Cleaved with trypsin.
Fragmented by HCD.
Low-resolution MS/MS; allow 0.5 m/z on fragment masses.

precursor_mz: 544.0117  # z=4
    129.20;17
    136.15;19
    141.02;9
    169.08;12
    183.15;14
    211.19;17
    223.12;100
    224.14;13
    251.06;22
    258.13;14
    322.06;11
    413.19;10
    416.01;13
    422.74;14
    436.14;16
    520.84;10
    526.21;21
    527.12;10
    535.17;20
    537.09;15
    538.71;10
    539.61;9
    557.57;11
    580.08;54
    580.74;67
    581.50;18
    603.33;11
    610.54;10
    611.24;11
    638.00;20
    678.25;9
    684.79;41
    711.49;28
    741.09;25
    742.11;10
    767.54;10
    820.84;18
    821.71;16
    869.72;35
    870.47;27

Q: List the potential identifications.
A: SYANPC(cam)IFC(cam)SEKLGRNEK (prob. 99%)

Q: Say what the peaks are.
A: y5 at 603.33; y7 2+ +KL at 422.74; y10 2+ +C(cam)SE at 611.24; y11 2+ +F at 684.79; y12 2+ +I at 741.09; y13 2+ +C(cam) at 820.84; y14 2+ +P at 869.72; y14 3+ at 580.08; b2 +SY at 251.06; b3 +A at 322.06; b4 +N at 436.14; b9 2+ at 557.57; y1-H2O at 129.20; y2-H2O at 258.13; a2 at 223.12; imm. Y at 136.15

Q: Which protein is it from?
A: Sperm-associated acrosin inhibitor (P26461), residues 62 to 79 (not unique: other genes encoding it, 20).